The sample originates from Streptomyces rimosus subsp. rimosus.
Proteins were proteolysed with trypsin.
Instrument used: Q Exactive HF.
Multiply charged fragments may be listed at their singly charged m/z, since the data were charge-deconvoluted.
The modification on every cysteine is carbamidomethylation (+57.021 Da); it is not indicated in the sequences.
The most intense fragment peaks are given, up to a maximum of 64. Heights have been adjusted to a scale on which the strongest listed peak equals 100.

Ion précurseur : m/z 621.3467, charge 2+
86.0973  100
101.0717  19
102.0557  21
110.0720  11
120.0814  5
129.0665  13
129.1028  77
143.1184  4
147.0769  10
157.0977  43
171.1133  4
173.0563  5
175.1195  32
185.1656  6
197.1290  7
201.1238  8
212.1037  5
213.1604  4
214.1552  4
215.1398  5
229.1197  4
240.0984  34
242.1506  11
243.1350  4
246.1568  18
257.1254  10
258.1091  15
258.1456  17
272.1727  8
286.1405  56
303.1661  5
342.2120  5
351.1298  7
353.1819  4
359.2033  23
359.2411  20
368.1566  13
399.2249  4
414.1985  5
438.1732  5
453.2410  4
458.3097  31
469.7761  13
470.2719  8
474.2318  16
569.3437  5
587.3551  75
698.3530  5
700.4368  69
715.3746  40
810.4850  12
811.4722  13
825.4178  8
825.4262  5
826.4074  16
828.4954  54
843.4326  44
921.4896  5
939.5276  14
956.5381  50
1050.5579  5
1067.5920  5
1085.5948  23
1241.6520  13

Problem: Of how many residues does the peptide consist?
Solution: 11 residues.

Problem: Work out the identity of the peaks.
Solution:
- y1 +R, 175.1195
- y2 +A, 246.1568
- y3 +L, 359.2411
- y4 +V, 458.3097
- y5 +E, 587.3551
- y6 +I, 700.4368
- y7 +Q, 828.4954
- y9 +EQ, 1085.5948
- b2 +GV, 157.0977
- b3 +E, 286.1405
- b4 +Q, 414.1985
- y3-NH3, 342.2120
- y5-H2O, 569.3437
- y7-H2O, 810.4850
- y7-NH3, 811.4722
- y8-NH3, 939.5276
- y8-H2O++, 469.7761
- y8-NH3++, 470.2719
- b10-NH3, 1050.5579
- a2, 129.1028
- a3, 258.1456
- internal VL-CO, 185.1656
- internal VE-CO, 201.1238
- internal VL, 213.1604
- internal QI-CO, 214.1552
- internal IE-CO, 215.1398
- internal VE, 229.1197
- internal EQ-H2O, 240.0984
- internal QI, 242.1506
- internal IE, 243.1350
- internal QQ, 257.1254
- internal EQ, 258.1091
- imm L/I, 86.0973
- imm Q, 101.0717
- imm E, 102.0557

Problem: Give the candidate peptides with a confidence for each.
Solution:
* GVEQQIEVLAR (0.99)

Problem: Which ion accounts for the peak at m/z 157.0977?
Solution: Ion b2 is the peak at m/z 157.0977: the first 2 residues (GV), charge 1+.

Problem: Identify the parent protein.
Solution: Pit accessory protein (SRIMR7_16815, A0ABY3Z185), residues 111 to 121.

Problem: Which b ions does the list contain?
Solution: b2, b3 and b4.

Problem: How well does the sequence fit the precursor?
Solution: By calculation the m/z is 621.3461, which means an error of +1.0 ppm.